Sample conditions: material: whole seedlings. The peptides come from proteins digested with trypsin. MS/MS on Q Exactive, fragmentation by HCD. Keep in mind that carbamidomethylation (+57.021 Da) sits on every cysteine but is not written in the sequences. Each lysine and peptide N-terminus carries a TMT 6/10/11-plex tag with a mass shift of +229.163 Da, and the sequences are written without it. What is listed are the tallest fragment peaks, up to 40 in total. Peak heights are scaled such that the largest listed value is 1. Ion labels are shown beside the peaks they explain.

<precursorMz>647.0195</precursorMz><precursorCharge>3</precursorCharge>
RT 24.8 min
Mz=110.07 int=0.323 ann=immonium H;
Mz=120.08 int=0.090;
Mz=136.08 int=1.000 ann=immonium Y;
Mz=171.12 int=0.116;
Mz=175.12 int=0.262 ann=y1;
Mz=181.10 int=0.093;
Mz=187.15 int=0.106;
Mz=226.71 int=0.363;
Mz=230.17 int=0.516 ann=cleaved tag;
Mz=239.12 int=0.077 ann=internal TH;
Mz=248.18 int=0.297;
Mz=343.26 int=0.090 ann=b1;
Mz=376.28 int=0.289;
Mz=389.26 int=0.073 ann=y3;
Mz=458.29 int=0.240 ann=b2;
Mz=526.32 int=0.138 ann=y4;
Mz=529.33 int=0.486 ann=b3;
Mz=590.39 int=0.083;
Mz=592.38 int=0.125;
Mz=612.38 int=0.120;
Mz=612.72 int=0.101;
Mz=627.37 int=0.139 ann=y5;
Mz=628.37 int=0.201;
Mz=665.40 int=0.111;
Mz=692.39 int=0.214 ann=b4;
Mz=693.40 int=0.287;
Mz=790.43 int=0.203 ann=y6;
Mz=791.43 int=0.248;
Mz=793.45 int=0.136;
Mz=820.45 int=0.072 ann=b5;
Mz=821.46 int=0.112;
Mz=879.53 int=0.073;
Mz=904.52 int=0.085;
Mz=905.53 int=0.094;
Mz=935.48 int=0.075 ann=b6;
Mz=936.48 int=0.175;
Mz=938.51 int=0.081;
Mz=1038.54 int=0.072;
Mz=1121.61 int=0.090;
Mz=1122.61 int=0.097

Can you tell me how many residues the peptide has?
Number of residues: 14.

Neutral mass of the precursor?
The value is 1938.037 Da, the product of (m/z − 1.00728) and 3.

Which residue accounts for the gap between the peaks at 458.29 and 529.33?
That is a gap of 71.04, so it matches alanine (A) (residue mass 71.04).

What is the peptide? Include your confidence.
IDAYQDTLYTHTLR
Confidence: very high

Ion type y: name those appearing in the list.
y1, y3, y4, y5 and y6.

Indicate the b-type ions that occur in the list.
b1, b2, b3, b4, b5 and b6.

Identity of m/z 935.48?
At m/z 935.48: b6, corresponding to the first 6 residues (IDAYQD), charge 1+.